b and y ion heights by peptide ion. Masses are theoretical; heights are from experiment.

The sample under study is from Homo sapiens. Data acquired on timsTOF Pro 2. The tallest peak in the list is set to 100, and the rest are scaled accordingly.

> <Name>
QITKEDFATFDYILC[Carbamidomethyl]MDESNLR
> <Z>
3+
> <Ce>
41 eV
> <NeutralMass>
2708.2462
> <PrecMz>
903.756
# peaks
| 288.203 | 29 | <y2>
| 343.198 | 41 | <b3>
| 402.246 | 53 | <y3>
| 467.237 | 24 | <b8²⁺>
| 471.293 | 8 | <b4>
| 489.278 | 70 | <y4>
| 512.713 | 65 | <y8²⁺>
| 517.761 | 37 | <b9²⁺>
| 569.255 | 34 | <y9²⁺>
| 591.295 | 19 | <b10²⁺>
| 600.335 | 23 | <b5>
| 618.321 | 9 | <y5>
| 625.797 | 33 | <y10²⁺>
| 648.809 | 11 | <b11²⁺>
| 715.362 | 10 | <b6>
| 730.341 | 30 | <b12²⁺>
| 733.348 | 70 | <y6>
| 786.883 | 8 | <b13²⁺>
| 862.430 | 50 | <b7>
| 864.388 | 77 | <y7>
| 933.468 | 53 | <b8>
| 988.960 | 41 | <b16²⁺>
| 1024.419 | 42 | <y8>
| 1034.515 | 29 | <b9>
| 1055.466 | 31 | <y17²⁺>
| 1137.503 | 100 | <y9>
| 1181.584 | 12 | <b10>
| 1250.587 | 8 | <y10>
| 1296.611 | 42 | <b11>
| 1413.650 | 8 | <y11>
| 1459.674 | 9 | <b12>
| 1528.677 | 26 | <y12>
| 1572.758 | 41 | <b13>
$$$$

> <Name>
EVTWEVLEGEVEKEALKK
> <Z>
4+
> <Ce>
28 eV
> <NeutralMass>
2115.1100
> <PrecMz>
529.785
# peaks
| 275.208 | 21 | <y2>
| 459.329 | 23 | <y4>
| 565.824 | 100 | <y10²⁺>
| 630.346 | 89 | <y11²⁺>
| 645.288 | 21 | <b5>
| 686.888 | 66 | <y12²⁺>
| 716.466 | 19 | <y6>
| 744.356 | 62 | <b6>
| 800.943 | 19 | <y14²⁺>
| 1259.684 | 21 | <y11>
$$$$

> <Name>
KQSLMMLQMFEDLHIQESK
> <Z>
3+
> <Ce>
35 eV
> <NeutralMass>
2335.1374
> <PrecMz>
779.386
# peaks
| 257.161 | 36 | <b2>
| 363.187 | 48 | <y3>
| 371.198 | 81 | <y6²⁺>
| 485.254 | 100 | <y8²⁺>
| 491.246 | 37 | <y4>
| 549.775 | 24 | <y9²⁺>
| 604.330 | 12 | <y5>
| 719.358 | 65 | <b6>
| 741.389 | 60 | <y6>
| 809.401 | 34 | <y13²⁺>
| 854.473 | 53 | <y7>
| 960.501 | 11 | <b8>
| 969.500 | 22 | <y8>
| 1098.543 | 31 | <y9>
| 1104.529 | 45 | <y18²⁺>
| 1504.710 | 25 | <y12>
$$$$

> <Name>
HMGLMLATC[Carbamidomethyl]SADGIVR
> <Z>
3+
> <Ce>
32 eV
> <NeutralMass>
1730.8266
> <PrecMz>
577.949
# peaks
| 439.212 | 24 | <b4>
| 439.213 | 26 | <y8²⁺>
| 559.320 | 100 | <y5>
| 570.253 | 31 | <b5>
| 630.357 | 59 | <y6>
| 717.389 | 54 | <y7>
| 754.374 | 22 | <b7>
| 978.467 | 23 | <y9>
$$$$

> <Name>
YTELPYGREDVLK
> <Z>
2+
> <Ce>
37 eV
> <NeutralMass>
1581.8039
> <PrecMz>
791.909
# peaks
| 260.197 | 38 | <y2>
| 265.118 | 59 | <b2>
| 359.265 | 48 | <y3>
| 394.161 | 88 | <b3>
| 474.292 | 100 | <y4>
| 507.245 | 86 | <b4>
| 604.298 | 29 | <b5>
| 759.436 | 26 | <y6>
| 816.457 | 71 | <y7>
| 979.521 | 85 | <y8>
| 1076.573 | 62 | <y9>
| 1189.658 | 36 | <y10>
| 1224.553 | 14 | <b10>
| 1318.700 | 13 | <y11>
| 1323.622 | 13 | <b11>
| 1436.706 | 12 | <b12>
$$$$

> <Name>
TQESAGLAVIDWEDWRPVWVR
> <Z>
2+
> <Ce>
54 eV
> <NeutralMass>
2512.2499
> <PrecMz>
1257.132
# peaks
| 274.187 | 92 | <y2>
| 460.267 | 87 | <y3>
| 656.388 | 67 | <y5>
| 758.368 | 22 | <b8>
| 857.436 | 16 | <b9>
| 998.568 | 51 | <y7>
| 1085.547 | 100 | <b11>
| 1428.717 | 16 | <y10>
| 1515.696 | 41 | <b14>
$$$$

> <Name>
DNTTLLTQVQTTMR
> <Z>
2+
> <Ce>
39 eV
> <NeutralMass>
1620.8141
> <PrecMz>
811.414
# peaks
| 230.077 | 12 | <b2>
| 306.159 | 8 | <y2>
| 331.125 | 27 | <b3>
| 407.207 | 31 | <y3>
| 432.173 | 27 | <b4>
| 508.255 | 46 | <y4>
| 545.257 | 31 | <b5>
| 636.313 | 41 | <y5>
| 658.341 | 16 | <b6>
| 735.382 | 100 | <y6>
| 759.388 | 34 | <b7>
| 863.440 | 68 | <y7>
| 964.488 | 73 | <y8>
| 986.515 | 15 | <b9>
| 1077.572 | 45 | <y9>
| 1114.574 | 31 | <b10>
| 1190.656 | 23 | <y10>
| 1215.622 | 16 | <b11>
| 1291.704 | 26 | <y11>
| 1392.752 | 7 | <y12>
$$$$

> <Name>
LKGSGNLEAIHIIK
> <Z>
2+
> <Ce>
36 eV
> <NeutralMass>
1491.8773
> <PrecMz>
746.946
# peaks
| 242.186 | 100 | <b2>
| 260.197 | 98 | <y2>
| 299.208 | 63 | <b3>
| 373.281 | 23 | <y3>
| 386.240 | 56 | <b4>
| 443.261 | 41 | <b5>
| 510.340 | 53 | <y4>
| 557.304 | 41 | <b6>
| 623.424 | 98 | <y5>
| 670.388 | 26 | <b7>
| 694.461 | 11 | <y6>
| 799.431 | 12 | <b8>
| 823.504 | 12 | <y7>
| 870.468 | 40 | <b9>
| 983.552 | 70 | <b10>
| 1050.631 | 28 | <y9>
| 1107.652 | 11 | <y10>
| 1120.611 | 35 | <b11>
| 1194.684 | 26 | <y11>
| 1233.695 | 100 | <b12>
| 1251.706 | 58 | <y12>
| 1346.779 | 53 | <b13>
$$$$

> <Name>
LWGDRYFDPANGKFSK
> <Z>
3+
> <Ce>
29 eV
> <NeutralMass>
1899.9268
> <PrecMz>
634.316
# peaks
| 300.171 | 52 | <b2>
| 340.690 | 62 | <y6²⁺>
| 381.213 | 74 | <y3>
| 424.735 | 92 | <y8²⁺>
| 482.248 | 47 | <y9²⁺>
| 509.308 | 14 | <y4>
| 527.243 | 98 | <b8²⁺>
| 566.330 | 74 | <y5>
| 575.769 | 36 | <b9²⁺>
| 611.288 | 25 | <b10²⁺>
| 628.320 | 59 | <b5>
| 637.314 | 42 | <y11²⁺>
| 680.373 | 100 | <y6>
| 751.410 | 26 | <y7>
| 801.389 | 90 | <y14²⁺>
| 848.462 | 55 | <y8>
| 894.429 | 26 | <y15²⁺>
| 938.452 | 25 | <b7>
| 963.489 | 42 | <y9>
| 1053.479 | 43 | <b8>
| 1221.569 | 10 | <b10>
| 1392.633 | 11 | <b12>
$$$$

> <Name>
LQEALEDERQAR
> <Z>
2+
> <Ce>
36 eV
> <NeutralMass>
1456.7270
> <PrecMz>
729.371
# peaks
| 371.193 | 82 | <b3>
| 530.316 | 62 | <y4>
| 555.314 | 55 | <b5>
| 659.358 | 59 | <y5>
| 684.356 | 18 | <b6>
| 774.385 | 80 | <y6>
| 799.383 | 48 | <b7>
| 903.428 | 100 | <y7>
| 928.426 | 55 | <b8>
| 1016.512 | 18 | <y8>
| 1084.527 | 39 | <b9>
| 1087.549 | 64 | <y9>
| 1283.623 | 18 | <b11>
$$$$